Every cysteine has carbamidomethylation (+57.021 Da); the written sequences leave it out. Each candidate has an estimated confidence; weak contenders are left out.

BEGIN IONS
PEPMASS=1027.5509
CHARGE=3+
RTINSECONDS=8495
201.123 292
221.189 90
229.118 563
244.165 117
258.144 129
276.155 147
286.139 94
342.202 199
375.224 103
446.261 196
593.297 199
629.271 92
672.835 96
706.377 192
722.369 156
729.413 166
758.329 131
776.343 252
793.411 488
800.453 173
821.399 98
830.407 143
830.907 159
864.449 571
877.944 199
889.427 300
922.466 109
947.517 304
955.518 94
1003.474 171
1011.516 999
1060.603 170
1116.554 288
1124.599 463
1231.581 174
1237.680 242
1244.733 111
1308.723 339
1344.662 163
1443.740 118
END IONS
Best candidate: DLLGDDFINIDLVDTIALIFASLM[Oxidation]AVEK
P(correct): 90%
Alternatives: none in contention
Modified residues: oxidation on M24; Theoretical neutral mass: 3079.6039 Da; Precursor error: +8.7 ppm; Bond coverage: 21 of 27; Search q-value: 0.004; Protein match: Uncharacterized protein aq_545 (aq_545, O66822); Location: 262-289; Protein's organism: Aquifex aeolicus; Measured neutral mass: 3079.631 Da; Order taken from the database: D1-L2, G4-D6, D14-I16, E27-K28
Ion assignments: 201.123: a2; 229.118: b2; 258.144: y2-H2O; 276.155: y2; 286.139: internal LGD; 342.202: b3; 375.224: y3; 446.261: y4; 593.297: y5; 629.271: b6; 706.377: y6; 729.413: y7-CH4SO; 758.329: b7-H2O; 776.343: b7; 793.411: y7; 800.453: y8-CH4SO; 864.449: y8; 889.427: b8; 947.517: y9-CH4SO; 1003.474: b9; 1011.516: y9; 1060.603: y10-CH4SO; 1116.554: b10; 1124.599: y10; 1231.581: b11; 1237.680: y11; 1308.723: y12; 1344.662: b12; 1443.740: b13

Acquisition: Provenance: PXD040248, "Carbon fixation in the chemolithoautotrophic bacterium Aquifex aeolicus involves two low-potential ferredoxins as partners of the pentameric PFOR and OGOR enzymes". The sample was prepared from Aquifex aeolicus. Sample conditions: strain: VF5; material: cells; medium: SME mineral medium with H2/CO2 and thiosulfate; time: late exponential phase; extract: soluble fraction. The proteins were cleaved with trypsin. Spectra were recorded on Q Exactive using HCD fragmentation.